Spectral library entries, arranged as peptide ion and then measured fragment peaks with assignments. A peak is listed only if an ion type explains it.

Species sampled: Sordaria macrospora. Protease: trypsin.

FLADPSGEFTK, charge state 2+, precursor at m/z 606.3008
86.097 (rel. 245) (L/I immonium)
120.081 (rel. 657) (F immonium)
129.102 (rel. 23) (y1-H2O)
147.113 (rel. 30) (y1)
157.134 (rel. 16) (int LA-CO)
185.092 (rel. 13) (int PS)
185.128 (rel. 23) (int LA)
233.164 (rel. 974) (a2)
248.160 (rel. 31) (y2)
261.159 (rel. 396) (b2)
300.156 (rel. 28) (int LAD)
332.196 (rel. 60) (b3)
334.139 (rel. 10) (int GEF)
371.156 (rel. 49) (int ADPS)
383.193 (rel. 64) (y7^2+)
395.229 (rel. 103) (y3)
447.224 (rel. 37) (b4)
518.222 (rel. 42) (int PSGEF)
524.269 (rel. 12) (y4)
581.296 (rel. 54) (y5)
619.269 (rel. 24) (int PSGEFT)
668.323 (rel. 57) (y6)
747.369 (rel. 64) (y7-H2O)
765.379 (rel. 1000) (y7)
880.406 (rel. 142) (y8)
933.423 (rel. 12) (y9-H2O)
951.442 (rel. 381) (y9)
How sure: 99%

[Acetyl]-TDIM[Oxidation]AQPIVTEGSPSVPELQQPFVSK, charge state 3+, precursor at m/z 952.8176
199.108 (rel. 18) (int PE-CO)
201.124 (rel. 28) (int VT)
211.144 (rel. 45) (int PI)
217.134 (rel. 17) (int PF-CO)
219.080 (rel. 38) (int M[Oxidation]A)
227.103 (rel. 53) (int PE)
231.097 (rel. 16) (a2)
234.144 (rel. 98) (y2)
241.082 (rel. 44) (b2-H2O)
245.128 (rel. 15) (int PF)
266.150 (rel. 58) (int PSV-H2O)
284.160 (rel. 28) (int PSV)
310.212 (rel. 32) (int PIV)
333.213 (rel. 17) (y3)
340.187 (rel. 30) (int PEL)
344.181 (rel. 112) (a3)
347.138 (rel. 196) (int M[Oxidation]AQ)
354.165 (rel. 31) (b3-H2O)
372.176 (rel. 271) (b3)
376.154 (rel. 32) (int DIM[Oxidation])
411.262 (rel. 19) (int PIVT)
460.223 (rel. 11) (int IM[Oxidation]AQ)
468.246 (rel. 29) (int PELQ)
501.202 (rel. 168) (b4-H2O)
519.212 (rel. 325) (b4)
540.304 (rel. 19) (int PIVTE)
572.235 (rel. 43) (b5-H2O)
577.336 (rel. 318) (y5)
590.251 (rel. 155) (b5)
596.303 (rel. 85) (int PELQQ)
654.309 (rel. 19) (b6-CH4SO)
687.382 (rel. 14) (y6-H2O)
688.366 (rel. 64) (y6-NH3)
700.299 (rel. 61) (b6-H2O)
705.394 (rel. 34) (y6)
718.306 (rel. 66) (b6)
833.447 (rel. 29) (y7)
946.528 (rel. 84) (y8)
1027.510 (rel. 12) (b9)
1075.564 (rel. 20) (y9)
1154.623 (rel. 15) (y10-H2O)
1172.635 (rel. 1000) (y10)
1455.787 (rel. 140) (y13)
1542.796 (rel. 16) (y14)
1599.821 (rel. 43) (y15)
How sure: 99%